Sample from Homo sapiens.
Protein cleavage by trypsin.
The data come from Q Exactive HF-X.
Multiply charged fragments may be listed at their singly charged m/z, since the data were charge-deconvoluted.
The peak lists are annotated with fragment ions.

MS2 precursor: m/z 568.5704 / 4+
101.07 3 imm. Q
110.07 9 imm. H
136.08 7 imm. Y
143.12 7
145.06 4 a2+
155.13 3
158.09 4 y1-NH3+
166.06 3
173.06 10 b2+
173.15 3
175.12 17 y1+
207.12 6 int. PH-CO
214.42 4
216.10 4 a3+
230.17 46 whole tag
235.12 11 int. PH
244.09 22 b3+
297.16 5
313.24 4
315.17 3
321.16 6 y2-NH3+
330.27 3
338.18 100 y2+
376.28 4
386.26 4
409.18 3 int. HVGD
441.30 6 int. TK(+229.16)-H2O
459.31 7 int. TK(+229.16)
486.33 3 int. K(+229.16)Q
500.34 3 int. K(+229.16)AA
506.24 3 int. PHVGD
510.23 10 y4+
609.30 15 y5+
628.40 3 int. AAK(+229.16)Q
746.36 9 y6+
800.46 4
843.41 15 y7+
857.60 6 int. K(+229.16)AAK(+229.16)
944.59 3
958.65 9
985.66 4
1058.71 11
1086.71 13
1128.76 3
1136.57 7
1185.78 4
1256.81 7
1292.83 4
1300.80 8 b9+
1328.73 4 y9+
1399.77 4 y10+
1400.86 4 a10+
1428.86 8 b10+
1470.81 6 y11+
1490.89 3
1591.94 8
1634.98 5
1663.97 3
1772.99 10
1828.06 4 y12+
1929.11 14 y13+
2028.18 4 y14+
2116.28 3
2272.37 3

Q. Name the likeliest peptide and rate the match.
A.
  GDAVTK(+229.16)AAK(+229.16)QPHVGDYR [99%]

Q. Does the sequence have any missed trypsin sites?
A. Count: 2. Location: after K6 and K9.

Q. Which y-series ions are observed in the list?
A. y1, y2, y4, y5, y6, y7, y9, y10, y11, y12, y13 and y14.

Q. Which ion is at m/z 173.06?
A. The ion b2+ accounts for m/z 173.06: the first 2 residues (GD), charge 1+.

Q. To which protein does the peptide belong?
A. Proteasome activator complex subunit 1 (PSME1, Q06323), residues 182 to 198.